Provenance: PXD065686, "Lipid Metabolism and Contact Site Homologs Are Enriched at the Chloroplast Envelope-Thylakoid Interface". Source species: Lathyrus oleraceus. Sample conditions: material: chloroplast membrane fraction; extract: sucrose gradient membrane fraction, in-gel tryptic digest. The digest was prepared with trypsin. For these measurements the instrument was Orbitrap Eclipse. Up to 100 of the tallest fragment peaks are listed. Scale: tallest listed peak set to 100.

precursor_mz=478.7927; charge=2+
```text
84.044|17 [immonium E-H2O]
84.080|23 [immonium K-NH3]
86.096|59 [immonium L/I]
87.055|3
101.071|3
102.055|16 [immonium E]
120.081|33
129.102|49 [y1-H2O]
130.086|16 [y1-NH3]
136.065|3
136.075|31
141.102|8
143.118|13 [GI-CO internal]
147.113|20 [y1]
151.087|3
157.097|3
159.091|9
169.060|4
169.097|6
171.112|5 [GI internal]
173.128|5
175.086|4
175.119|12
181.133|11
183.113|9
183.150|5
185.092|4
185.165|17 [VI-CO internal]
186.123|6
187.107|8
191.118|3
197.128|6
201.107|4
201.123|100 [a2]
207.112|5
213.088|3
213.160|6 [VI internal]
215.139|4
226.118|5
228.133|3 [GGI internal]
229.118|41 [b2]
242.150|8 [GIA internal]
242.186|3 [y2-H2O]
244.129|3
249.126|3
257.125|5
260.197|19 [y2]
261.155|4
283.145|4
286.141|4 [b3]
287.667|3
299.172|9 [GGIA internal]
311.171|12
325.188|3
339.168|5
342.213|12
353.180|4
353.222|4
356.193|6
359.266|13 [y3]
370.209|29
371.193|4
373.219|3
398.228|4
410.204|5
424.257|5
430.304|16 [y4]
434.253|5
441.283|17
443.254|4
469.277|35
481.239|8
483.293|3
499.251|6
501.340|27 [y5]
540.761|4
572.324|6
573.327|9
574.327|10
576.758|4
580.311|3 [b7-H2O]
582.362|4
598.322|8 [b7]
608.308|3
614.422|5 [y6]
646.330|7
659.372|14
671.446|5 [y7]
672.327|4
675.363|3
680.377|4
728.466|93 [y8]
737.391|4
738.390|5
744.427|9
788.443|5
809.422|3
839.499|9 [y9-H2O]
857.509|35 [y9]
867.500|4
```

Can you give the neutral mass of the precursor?
A neutral mass of 955.571 Da follows from (m/z − 1.00728) × 2.

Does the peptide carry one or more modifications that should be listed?
No, nothing to report.

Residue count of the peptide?
Residues: 10.

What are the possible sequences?
VEGGIAAVIK (high)

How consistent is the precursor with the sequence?
Against the calculated m/z of 478.7924, the error is +0.6 ppm.

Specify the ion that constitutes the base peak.
m/z 201.123 is a2: the first 2 residues (VE), charge 1+, minus CO.